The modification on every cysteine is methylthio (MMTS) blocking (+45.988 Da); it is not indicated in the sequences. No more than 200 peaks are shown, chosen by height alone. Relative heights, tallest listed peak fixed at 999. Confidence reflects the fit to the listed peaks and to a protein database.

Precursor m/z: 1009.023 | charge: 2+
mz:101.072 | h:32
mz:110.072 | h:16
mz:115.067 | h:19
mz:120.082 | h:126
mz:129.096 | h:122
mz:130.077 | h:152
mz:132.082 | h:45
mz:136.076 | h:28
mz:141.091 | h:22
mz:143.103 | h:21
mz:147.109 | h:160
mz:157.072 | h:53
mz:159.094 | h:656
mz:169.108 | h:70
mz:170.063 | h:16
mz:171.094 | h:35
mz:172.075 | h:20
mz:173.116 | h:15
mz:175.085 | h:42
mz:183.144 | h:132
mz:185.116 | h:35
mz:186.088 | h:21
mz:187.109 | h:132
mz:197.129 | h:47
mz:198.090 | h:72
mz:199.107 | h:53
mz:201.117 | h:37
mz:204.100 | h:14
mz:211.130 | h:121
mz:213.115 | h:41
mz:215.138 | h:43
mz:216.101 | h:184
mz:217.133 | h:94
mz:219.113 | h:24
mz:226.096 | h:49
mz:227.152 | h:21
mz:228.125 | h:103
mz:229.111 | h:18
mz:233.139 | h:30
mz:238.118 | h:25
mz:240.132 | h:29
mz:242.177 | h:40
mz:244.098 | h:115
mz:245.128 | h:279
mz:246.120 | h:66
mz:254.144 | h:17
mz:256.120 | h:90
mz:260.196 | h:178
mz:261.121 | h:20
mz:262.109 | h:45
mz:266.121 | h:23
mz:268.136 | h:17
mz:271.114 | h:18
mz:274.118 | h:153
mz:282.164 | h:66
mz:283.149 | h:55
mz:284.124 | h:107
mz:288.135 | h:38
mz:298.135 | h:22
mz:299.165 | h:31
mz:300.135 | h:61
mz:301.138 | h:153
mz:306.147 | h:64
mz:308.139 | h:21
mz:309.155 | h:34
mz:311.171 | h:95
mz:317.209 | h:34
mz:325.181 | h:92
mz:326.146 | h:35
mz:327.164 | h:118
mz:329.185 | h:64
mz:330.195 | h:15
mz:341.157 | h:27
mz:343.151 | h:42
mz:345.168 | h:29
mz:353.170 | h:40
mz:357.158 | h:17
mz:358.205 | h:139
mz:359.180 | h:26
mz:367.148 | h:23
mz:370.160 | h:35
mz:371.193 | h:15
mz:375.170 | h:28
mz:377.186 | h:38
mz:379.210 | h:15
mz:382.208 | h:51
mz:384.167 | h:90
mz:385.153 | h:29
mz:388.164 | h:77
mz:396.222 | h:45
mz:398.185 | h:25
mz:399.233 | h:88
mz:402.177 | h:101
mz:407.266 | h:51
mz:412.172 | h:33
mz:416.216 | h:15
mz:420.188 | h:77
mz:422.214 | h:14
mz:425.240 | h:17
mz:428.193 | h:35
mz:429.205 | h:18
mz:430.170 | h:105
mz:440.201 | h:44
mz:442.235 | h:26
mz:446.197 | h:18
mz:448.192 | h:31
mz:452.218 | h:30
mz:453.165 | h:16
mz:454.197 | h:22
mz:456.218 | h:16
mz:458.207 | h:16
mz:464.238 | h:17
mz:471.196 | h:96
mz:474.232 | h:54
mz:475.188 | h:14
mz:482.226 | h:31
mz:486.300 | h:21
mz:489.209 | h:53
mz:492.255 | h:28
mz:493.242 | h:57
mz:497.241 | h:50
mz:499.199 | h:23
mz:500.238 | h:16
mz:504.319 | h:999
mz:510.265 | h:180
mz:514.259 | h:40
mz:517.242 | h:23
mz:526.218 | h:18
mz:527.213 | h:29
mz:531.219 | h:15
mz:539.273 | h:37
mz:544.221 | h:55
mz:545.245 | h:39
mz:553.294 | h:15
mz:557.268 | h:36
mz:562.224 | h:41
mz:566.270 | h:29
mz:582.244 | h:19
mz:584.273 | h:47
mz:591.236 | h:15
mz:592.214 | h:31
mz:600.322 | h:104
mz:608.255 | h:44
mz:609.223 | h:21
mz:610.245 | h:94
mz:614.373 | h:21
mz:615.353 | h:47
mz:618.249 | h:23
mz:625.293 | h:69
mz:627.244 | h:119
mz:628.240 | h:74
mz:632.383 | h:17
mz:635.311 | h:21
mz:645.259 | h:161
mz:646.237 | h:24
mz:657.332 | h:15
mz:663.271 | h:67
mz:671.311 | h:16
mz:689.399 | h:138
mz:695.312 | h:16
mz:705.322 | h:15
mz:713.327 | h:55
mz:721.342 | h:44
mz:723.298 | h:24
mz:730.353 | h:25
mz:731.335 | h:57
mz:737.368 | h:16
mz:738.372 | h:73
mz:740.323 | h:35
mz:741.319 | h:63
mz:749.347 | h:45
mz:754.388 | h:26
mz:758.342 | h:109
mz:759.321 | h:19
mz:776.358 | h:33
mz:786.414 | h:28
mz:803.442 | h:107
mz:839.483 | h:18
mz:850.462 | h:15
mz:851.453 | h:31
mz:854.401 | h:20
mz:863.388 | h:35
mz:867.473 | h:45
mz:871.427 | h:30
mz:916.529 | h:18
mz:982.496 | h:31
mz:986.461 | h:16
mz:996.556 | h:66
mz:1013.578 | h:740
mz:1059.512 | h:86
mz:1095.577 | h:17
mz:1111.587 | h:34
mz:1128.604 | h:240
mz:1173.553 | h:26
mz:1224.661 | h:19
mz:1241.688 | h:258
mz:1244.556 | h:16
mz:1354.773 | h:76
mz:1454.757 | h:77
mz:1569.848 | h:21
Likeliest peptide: SSSWNTILDPLNGQPFIK
Posterior probability: 99%
Lower-ranked matches: none
Mods: none | Molecular formula: C92H141N23O28 | Calculated monoisotopic mass: 2016.0316 Da | Intensity explained: 45% | Bonds covered: 12 of 17
Assigned peaks:
101.072 imm Q
120.082 imm F
159.094 imm W
186.088 int(GQ)
197.129 int(TI-H2O)
215.138 int(TI)
217.133 int(PF-CO)
245.128 int(PF)
260.196 y(2)
274.118 int(SW)
311.171 int(NTI-H2O)
329.185 int(NTI)
382.208 int(PLNG)
384.167 int(WNT-H2O)
388.164 int(SWN)
402.177 int(WNT)
407.266 y(3)
430.170 b(4)-H2O
489.209 int(SWNT)
504.319 y(4)
510.265 int(PLNGQ)
562.224 b(5)
615.353 y(5)-NH3
632.383 y(5)
645.259 b(6)-H2O
663.271 b(6)
689.399 y(6)
758.342 b(7)-H2O
776.358 b(7)
786.414 y(7)-NH3
803.442 y(7)
871.427 b(8)-H2O
916.529 y(8)
986.461 b(9)-H2O
996.556 y(9)-NH3
1013.578 y(9)
1111.587 y(10)-NH3
1128.604 y(10)
1224.661 y(11)-NH3
1241.688 y(11)
1354.773 y(12)
Probably co-isolated: SVSAFAPIANPVNCPWGLK/2 at m/z 1009.00, with b(2) 187.109, y(6) 749.347, y(7) 863.388, y(9) 1059.512, y(10) 1173.553

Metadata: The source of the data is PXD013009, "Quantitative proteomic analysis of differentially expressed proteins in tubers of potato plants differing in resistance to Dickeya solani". This one is from Solanum tuberosum. Sample details: material: tuber tissue. Proteins were cut into peptides with trypsin. Instrument | Q Exactive.